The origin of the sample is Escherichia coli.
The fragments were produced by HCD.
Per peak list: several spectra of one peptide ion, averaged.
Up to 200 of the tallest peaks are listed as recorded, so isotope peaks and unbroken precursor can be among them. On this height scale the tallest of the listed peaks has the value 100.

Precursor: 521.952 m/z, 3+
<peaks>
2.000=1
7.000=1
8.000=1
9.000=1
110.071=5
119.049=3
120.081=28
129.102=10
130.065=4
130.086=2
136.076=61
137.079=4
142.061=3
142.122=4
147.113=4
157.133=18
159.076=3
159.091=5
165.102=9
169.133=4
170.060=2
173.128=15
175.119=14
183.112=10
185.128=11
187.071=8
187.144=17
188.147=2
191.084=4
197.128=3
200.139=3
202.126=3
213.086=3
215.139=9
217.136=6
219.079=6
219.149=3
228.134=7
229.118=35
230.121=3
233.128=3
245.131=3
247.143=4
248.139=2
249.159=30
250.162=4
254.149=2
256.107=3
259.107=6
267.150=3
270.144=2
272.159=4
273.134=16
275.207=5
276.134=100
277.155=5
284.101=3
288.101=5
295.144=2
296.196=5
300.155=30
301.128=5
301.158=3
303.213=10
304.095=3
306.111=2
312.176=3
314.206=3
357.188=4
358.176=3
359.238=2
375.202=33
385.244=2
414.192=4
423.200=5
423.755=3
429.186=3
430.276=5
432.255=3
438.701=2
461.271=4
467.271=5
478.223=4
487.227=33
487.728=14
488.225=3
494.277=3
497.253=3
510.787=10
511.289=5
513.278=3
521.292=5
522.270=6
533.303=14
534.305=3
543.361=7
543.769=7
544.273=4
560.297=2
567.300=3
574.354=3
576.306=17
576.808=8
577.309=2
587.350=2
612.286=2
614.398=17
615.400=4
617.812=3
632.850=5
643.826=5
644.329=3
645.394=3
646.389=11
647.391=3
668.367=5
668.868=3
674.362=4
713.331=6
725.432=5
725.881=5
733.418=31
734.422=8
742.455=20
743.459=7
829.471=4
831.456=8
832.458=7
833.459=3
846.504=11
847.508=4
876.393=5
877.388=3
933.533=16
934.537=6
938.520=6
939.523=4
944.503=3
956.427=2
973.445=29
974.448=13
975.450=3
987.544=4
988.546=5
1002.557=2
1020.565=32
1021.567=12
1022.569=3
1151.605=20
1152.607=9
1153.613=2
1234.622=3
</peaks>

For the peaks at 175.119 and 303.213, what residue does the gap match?
The two peaks differ by 128.094; this matches lysine (K), residue mass 128.095.

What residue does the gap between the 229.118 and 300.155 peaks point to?
The residue matching the gap of 71.037 is alanine (A), residue mass 71.037.

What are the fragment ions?
y1 +R at 175.119; y2 +K at 303.213; y3 +E at 432.255; y4 +T at 533.303; y5 +I at 646.389; y6 +S at 733.418; y7 +L at 846.504; y7^2 at 423.755; y8 +S at 933.533; y8^2 at 467.271; y9 +S at 1020.565; y9^2 at 510.787; y10 +M at 1151.605; y10^2 at 576.306; y11^2 +I at 632.850; y12^2 +A at 668.367; y13^2 +D at 725.881; b2 +ID at 229.118; b3 +A at 300.155; y7-17 at 829.471; y9-18 at 1002.557; y10-18^2 at 567.300; a3 at 272.159; int MSS-18 at 288.101; int LSI-18 at 296.196; int MSS at 306.111; int LSI at 314.206; b2 isotope at 230.121; b3 isotope at 301.158; y9^2 isotope at 511.289; y4 isotope at 534.305; y10^2 isotope at 576.808; y10^2 2nd isotope at 577.309; y5 isotope at 647.391; y12^2 isotope at 668.868; y6 isotope at 734.422; y7 isotope at 847.508; y8 isotope at 934.537; y9 isotope at 1021.567; y9 2nd isotope at 1022.569; y10 isotope at 1152.607; y10 2nd isotope at 1153.613

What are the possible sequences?
IDAIMSSLSITEKR, 99%

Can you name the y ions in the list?
y1, y2, y3, y4, y5, y6, y7, y8, y9, y10, y11, y12 and y13.

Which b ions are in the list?
b2 and b3.

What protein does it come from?
Histidine-binding periplasmic protein (hisJ, P0AEU0), residues 86 to 99.

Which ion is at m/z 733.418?
At m/z 733.418: y6, corresponding to the last 6 residues (SITEKR), charge 1+.